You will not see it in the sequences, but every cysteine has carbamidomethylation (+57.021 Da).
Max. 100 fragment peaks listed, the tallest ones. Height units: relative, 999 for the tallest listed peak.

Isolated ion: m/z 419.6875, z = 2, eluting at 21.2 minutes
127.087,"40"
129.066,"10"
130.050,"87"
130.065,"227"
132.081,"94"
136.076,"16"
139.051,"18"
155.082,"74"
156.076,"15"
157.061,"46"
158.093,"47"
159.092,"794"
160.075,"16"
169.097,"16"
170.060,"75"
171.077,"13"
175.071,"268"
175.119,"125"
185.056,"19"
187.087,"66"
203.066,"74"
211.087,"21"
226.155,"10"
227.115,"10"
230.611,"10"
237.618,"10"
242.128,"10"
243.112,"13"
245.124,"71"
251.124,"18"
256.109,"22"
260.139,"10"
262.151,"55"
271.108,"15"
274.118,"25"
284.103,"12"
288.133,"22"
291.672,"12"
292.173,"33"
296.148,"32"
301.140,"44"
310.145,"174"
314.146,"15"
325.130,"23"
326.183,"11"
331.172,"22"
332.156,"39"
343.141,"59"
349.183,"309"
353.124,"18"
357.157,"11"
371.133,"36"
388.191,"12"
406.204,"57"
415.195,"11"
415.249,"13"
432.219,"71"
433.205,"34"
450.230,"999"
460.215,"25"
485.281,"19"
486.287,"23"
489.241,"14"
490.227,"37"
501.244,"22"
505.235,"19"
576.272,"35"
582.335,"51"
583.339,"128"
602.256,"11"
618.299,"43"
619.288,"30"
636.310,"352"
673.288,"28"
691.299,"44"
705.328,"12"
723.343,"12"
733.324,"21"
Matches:
- DSWTSSR [99%]
Mods: none
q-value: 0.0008
Protein match: Beta-crystallin B2 (CRYBB2, P43320)
Position in protein: 83-89
Taxon: Homo sapiens
Neutral mass: 837.360 Da
Fragment annotation:
y(4): 450.230
immonium W: 159.092
y(5): 636.310
y(3): 349.183
a(2): 175.071
y(5)-NH3++: 310.145
y(1): 175.119
b(2): 203.066
y(4)-H2O: 432.219
y(2)-NH3: 245.124
y(2): 262.151
y(1)-NH3: 158.093
y(5)-H2O: 618.299
y(3)-NH3: 332.156
b(3)-H2O: 371.133
y(4)-NH3: 433.205
y(5)-NH3: 619.288
internal-SW: 274.118
y(3)-H2O: 331.172
internal-SW-H2O: 256.109
internal-WT: 288.133
b(2)-H2O: 185.056
y(6): 723.343
y(6)-H2O: 705.328
internal-WT-CO: 260.139

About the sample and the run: Sample from Homo sapiens. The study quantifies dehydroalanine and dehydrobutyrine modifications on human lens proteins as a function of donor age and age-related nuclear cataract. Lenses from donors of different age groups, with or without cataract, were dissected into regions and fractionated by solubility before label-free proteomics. Sample conditions: material: lens fiber cells; extract: urea-insoluble fraction. Cleavage enzyme: trypsin. Instrument: Q Exactive, HCD.